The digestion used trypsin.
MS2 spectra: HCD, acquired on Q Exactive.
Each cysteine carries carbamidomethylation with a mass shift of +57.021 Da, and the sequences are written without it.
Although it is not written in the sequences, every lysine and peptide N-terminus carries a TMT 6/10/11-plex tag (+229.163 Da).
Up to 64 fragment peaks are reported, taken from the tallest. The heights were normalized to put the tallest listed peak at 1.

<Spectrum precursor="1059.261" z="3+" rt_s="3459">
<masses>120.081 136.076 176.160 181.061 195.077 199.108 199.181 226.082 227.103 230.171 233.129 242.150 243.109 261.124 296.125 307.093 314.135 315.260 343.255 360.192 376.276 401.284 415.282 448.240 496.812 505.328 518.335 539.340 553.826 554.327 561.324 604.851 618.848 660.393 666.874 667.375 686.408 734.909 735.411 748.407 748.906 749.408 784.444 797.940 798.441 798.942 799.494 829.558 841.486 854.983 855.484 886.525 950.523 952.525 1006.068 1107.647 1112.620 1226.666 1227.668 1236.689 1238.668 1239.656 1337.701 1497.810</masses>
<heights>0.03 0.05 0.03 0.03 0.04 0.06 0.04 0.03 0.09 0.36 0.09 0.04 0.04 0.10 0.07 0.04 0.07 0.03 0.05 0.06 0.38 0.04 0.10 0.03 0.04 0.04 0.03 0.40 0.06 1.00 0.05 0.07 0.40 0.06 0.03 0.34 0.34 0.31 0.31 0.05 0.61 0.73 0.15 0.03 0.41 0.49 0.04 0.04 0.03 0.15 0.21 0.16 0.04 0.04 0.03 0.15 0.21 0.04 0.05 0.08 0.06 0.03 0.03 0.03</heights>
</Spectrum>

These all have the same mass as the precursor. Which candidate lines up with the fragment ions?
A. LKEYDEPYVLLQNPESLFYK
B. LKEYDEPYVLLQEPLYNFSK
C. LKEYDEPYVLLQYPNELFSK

A - LKEYDEPYVLLQNPESLFYK.

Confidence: 99%
Annotated peaks:
376.28,y_1
539.34,y_2
686.41,y_3
799.49,y_4
886.53,y_5
1112.62,y_7
1226.67,y_8
343.26,b_1
829.56,b_3
415.28,b_3^2+
496.81,b_4^2+
1107.65,b_5
554.33,b_5^2+
1236.69,b_6
618.85,b_6^2+
667.38,b_7^2+
748.91,b_8^2+
798.44,b_9^2+
854.98,b_10^2+
1337.70,y_9-NH3
315.26,a_1
199.11,EP-CO internal
227.10,EP internal
233.13,PY-CO internal
242.15,LQ internal
243.11,QN internal
261.12,PY internal
296.13,PES-H2O internal
314.14,PES internal
360.19,PYV internal
120.08,Imm-F
136.08,Imm-Y
230.17,tag ion
749.41,b_8^2+ M+1
798.94,b_9^2+ M+1
855.48,b_10^2+ M+1
1227.67,y_8 M+1